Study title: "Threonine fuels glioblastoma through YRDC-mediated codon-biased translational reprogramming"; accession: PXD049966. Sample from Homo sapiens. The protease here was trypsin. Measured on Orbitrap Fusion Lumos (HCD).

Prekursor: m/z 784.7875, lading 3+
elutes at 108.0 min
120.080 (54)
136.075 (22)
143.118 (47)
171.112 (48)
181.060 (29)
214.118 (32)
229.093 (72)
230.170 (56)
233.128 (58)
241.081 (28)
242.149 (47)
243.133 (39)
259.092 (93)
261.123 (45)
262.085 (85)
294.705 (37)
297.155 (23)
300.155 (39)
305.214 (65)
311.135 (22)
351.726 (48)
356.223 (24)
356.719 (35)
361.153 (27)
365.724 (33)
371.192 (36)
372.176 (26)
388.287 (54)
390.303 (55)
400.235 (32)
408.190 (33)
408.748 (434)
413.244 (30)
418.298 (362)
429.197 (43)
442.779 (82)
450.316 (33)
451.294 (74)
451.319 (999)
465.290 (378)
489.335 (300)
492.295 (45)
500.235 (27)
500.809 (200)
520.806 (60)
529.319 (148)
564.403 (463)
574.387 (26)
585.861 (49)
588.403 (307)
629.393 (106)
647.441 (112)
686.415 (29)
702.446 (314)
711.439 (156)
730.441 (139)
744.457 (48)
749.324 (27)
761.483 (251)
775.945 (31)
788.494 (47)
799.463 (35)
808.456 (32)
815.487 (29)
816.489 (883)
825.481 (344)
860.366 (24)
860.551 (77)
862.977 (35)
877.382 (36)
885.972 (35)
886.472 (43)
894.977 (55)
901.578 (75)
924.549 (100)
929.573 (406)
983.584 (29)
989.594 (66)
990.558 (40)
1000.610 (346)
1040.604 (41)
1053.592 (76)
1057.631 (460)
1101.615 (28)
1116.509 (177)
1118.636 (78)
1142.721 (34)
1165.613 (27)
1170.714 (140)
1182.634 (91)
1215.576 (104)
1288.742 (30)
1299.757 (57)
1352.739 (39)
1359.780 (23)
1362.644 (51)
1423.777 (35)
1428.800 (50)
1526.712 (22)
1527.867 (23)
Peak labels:
  451.32 y1 +K[TMTpro]
  564.40 y2 +I
  711.44 y3 +M[Oxidation]
  356.22 y3^2
  825.48 y4 +N
  413.24 y4^2
  924.55 y5 +V
  1053.59 y6 +E
  1182.63 y7 +E
  1352.74 y9 +GI
  1423.78 y10 +A
  418.30 b1 +[TMTpro]-L
  489.34 b2 +A
  588.40 b3 +V
  702.45 b4 +N
  816.49 b5 +N
  929.57 b6 +I
  1000.61 b7 +A
  1057.63 b8 +G
  1170.71 b9 +I
  1299.76 b10 +E
  1428.80 b11 +E
  1527.87 b12 +V
  647.44 y3-64
  761.48 y4-64
  808.46 y4-17
  860.55 y5-64
  989.59 y6-64
  1118.64 y7-64
  1165.61 y7-17
  1288.74 y9-64
  1359.78 y10-64
  799.46 b5-17
  983.58 b7-17
  1040.60 b8-17
  390.30 a1
  788.49 a5
  901.58 a6
  1142.72 a9
  143.12 int. AV-28
  171.11 int. AV
  214.12 int. VN
  229.09 int. NN
  241.08 int. EE-18
  242.15 int. IAG
  243.13 int. IE
  259.09 int. EE
  262.09 int. NM[Oxidation]
  300.16 int. GIE
  361.15 int. VNM[Oxidation]
  371.19 int. AGIE
  372.18 int. IEE
  429.20 int. GIEE
  305.21 cleaved tag
Putative peptide: [TMTpro]-LAVNNIAGIEEVNM[Oxidation]IK[TMTpro] 99%
PTMs: a TMTpro tag on the N-terminus, oxidation on M14 and a TMTpro tag on K16
Formula: C91[13C]14H180N22[15N]4O31S
Precursor mass error: +1.1 ppm
Backbone bonds with an ion: 15 of 15
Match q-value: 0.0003
From protein: Transcription factor BTF3 homolog 4 (BTF3L4, Q96K17)
Protein positions: 46-61
Protein's organism: Homo sapiens
Precursor neutral mass: 2351.341 Da